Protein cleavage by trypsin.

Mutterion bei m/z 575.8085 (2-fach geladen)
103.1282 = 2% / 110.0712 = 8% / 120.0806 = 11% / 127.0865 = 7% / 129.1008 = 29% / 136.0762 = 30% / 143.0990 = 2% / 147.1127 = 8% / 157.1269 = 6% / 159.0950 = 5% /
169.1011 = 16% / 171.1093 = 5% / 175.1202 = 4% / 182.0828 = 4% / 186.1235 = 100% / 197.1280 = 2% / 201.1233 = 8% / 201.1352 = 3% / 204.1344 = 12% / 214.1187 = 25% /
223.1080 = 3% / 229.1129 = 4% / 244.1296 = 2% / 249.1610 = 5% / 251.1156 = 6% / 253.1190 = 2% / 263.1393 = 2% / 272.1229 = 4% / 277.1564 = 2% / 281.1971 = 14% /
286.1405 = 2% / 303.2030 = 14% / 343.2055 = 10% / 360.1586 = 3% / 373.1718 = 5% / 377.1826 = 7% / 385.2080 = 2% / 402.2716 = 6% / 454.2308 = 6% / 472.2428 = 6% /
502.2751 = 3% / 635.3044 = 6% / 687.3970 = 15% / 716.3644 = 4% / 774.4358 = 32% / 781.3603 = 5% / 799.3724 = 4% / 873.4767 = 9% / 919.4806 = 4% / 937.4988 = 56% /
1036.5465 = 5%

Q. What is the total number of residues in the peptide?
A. The peptide is 11 residues long.

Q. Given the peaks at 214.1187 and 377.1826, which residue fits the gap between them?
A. The residue matching the gap of 163.0639 is tyrosine (Y), residue mass 163.0633.

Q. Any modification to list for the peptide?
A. Negative.

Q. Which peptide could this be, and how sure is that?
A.
1. NVYSLGDVVGK: secure, 99%

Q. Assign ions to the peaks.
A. y1-H2O at 129.1008, imm. Y at 136.0762, y1 at 147.1127, a2 at 186.1235, int SL at 201.1233, y2 at 204.1344, b2 at 214.1187, int VY at 263.1393, int GDV at 272.1229, int LGD at 286.1405, y3 at 303.2030, b3-NH3 at 360.1586, int SLGD at 373.1718, b3 at 377.1826, int LGDV at 385.2080, y4 at 402.2716, y7 at 687.3970, y8 at 774.4358, y9-H2O at 919.4806, y9 at 937.4988